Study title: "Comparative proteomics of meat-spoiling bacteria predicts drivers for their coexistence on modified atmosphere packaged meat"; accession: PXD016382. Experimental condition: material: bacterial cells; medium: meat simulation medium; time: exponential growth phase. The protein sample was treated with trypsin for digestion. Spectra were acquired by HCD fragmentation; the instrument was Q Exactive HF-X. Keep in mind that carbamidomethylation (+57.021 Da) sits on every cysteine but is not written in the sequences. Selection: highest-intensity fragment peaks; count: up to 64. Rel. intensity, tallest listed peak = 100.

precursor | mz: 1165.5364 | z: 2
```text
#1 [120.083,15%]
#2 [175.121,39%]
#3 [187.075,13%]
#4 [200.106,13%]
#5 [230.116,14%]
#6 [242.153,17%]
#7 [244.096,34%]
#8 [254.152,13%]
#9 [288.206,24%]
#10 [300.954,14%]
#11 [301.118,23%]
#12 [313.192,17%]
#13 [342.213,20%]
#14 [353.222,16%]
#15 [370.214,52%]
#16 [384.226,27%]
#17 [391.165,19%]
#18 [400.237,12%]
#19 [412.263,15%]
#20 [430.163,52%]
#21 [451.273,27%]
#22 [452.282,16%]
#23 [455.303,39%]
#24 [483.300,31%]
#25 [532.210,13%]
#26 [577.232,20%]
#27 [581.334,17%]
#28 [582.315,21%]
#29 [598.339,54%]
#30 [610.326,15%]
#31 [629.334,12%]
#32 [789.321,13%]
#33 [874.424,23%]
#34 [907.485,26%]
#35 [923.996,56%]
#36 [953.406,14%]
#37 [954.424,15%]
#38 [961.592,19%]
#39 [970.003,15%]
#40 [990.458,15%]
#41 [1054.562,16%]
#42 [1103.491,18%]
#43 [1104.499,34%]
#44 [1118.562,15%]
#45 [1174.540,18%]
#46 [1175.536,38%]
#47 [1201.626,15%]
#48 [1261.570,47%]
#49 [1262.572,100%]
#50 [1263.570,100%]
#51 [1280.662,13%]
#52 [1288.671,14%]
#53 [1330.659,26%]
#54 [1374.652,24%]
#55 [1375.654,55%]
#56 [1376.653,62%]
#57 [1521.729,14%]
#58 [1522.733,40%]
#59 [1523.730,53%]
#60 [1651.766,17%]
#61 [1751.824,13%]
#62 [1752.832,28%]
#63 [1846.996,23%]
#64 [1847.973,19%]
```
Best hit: DANEFTTFLTSNDYEMYIR - 99%
Molecular formula: C103H148N24O36S
Calculated monoisotopic mass: 2329.0209 Da
Mass error: +16.0 ppm
Explained intensity: 16%
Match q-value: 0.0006
Precursor neutral mass: 2329.058 Da
Residues whose order the peaks leave open: D1-A2, T6-S11, N12-D13, Y14-E15
Explained peaks:
- imm. F, 120.083
- y1, 175.121
- b2, 187.075
- y2, 288.206
- b3, 301.118
- b4, 430.163
- y3, 451.273
- b5, 577.232
- y4, 582.315
- y6, 874.424
- y8, 1103.491